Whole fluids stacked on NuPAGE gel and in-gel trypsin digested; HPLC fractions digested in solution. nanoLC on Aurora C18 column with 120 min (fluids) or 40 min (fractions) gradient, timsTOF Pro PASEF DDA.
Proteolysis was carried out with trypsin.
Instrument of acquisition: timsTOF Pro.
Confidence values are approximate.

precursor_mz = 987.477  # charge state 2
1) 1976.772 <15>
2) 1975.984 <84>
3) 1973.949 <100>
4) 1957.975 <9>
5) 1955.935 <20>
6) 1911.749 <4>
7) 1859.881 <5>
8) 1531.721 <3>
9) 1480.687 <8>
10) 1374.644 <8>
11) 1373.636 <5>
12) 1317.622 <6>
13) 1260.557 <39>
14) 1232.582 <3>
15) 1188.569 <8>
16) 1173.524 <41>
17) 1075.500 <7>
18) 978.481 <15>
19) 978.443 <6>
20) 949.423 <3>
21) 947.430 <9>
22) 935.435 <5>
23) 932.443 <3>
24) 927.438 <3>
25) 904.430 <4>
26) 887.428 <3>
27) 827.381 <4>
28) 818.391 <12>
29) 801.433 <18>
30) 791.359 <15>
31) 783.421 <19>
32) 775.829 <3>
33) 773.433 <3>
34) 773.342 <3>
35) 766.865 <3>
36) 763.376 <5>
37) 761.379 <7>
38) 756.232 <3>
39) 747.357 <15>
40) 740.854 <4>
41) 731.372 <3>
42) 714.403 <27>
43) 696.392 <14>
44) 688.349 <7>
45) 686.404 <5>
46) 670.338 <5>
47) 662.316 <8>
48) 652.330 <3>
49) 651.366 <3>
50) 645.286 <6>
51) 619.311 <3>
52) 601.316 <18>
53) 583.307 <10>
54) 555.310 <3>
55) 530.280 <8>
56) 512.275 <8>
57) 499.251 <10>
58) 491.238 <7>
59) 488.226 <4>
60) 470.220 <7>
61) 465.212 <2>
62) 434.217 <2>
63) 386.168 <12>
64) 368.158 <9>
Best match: LSELSALSPEGEDEEAVAK, probability 90%
Modifications: none
Formula: C83H136N20O35
Explained intensity: 50%
Bonds covered: 8 of 18
Neutral mass: 1972.939 Da
Peaks accounted for: 761.38: y7, 947.43: y9, 1173.52: y11, 1260.56: y12, 1373.64: y13, 1531.72: y15, 887.43: y17(2+), 530.28: b5, 601.32: b6, 714.40: b7, 801.43: b8, 465.21: y9-H2O(2+), 512.28: b5-H2O, 583.31: b6-H2O, 696.39: b7-H2O, 783.42: b8-H2O, 686.40: a7, 978.48: precursor-H2O(2+), 1973.95: precursor